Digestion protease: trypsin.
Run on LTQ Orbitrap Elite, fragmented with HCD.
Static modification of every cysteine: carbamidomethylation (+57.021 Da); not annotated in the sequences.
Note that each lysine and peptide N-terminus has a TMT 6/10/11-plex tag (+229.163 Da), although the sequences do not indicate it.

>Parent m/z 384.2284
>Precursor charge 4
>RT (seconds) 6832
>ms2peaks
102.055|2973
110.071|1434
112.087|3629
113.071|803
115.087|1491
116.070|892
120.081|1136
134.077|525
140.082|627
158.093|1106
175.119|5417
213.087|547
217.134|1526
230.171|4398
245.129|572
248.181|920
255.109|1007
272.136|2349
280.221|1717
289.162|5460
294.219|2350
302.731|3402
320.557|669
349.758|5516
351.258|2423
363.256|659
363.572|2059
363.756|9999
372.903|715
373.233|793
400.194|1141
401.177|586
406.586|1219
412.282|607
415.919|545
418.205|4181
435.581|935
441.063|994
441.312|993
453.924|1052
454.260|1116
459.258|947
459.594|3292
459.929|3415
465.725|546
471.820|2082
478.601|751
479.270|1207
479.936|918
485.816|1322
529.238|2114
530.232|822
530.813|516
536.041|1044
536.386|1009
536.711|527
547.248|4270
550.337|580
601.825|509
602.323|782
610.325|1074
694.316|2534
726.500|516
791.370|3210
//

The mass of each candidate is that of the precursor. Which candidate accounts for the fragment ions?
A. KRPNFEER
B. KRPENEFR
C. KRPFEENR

Candidate C. Matches among the b and y ions: 5 for A, 5 for B and 9 for C.

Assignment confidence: 0.99
Peak assignments: 175.12: y_1 | 289.16: y_2 | 418.21: y_3 | 547.25: y_4 | 694.32: y_5 | 791.37: y_6 | 294.22: b_1 2+ | 372.90: b_5 3+ | 415.92: b_6 3+ | 158.09: y_1-NH3 | 272.14: y_2-NH3 | 400.19: y_3-H2O | 401.18: y_3-NH3 | 529.24: y_4-H2O | 465.73: y_7-NH3 2+ | 726.50: b_2-NH3 | 363.76: b_2-NH3 2+ | 412.28: b_3-NH3 2+ | 485.82: b_4-NH3 2+ | 550.34: b_5-NH3 2+ | 217.13: int. PF-CO | 245.13: int. PF | 102.06: imm. E | 112.09: imm. R-NH3 | 120.08: imm. F | 230.17: tag ion | 373.23: b_5 3+ M+1